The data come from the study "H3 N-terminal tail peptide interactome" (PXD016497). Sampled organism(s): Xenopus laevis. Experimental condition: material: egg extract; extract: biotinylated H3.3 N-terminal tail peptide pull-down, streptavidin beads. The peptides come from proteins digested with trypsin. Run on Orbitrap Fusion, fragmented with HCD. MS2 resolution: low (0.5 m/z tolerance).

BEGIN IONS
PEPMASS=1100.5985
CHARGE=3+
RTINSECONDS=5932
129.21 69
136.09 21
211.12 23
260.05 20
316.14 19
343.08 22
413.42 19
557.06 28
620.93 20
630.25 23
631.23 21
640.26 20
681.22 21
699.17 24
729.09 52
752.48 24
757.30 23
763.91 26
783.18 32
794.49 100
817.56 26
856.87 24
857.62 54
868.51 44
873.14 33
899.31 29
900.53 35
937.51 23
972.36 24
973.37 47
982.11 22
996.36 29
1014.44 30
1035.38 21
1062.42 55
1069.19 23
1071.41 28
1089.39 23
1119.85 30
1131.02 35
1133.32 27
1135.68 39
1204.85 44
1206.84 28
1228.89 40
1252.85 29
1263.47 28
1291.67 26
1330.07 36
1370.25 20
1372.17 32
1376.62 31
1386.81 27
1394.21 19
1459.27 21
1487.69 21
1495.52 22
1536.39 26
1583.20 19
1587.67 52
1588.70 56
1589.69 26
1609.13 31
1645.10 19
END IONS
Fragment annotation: y6 = 630.25, y7 +V = 729.09, y9 +GI = 899.31, y10 +Y = 1062.42, y15 = 1587.67, y15++ = 794.49, y18++ +PLF = 973.37, y25++ = 1372.17, b3 +KTL = 343.08, b5 +DV = 557.06, b7 +TV = 757.30, b9 +EK = 1014.44, b11++ +PE = 620.93, b14++ +DPL = 783.18, b15++ +F = 856.87, b20++ = 1119.85, b23+++ +YGI = 857.62, b6-H2O = 640.26, b9-H2O = 996.36, y23-NH3++ or y23-H2O++ = 1263.47, y15 isotope = 1588.70
Best match: KTLDVTVEKPEDPLFPADELYGIVGANLKK, 0.90
Modified residues: none | Monoisotopic mass: 3298.7701 Da | Mass error: +1.1 ppm | Matched intensity: 40% | Bonds covered: 12 of 29 | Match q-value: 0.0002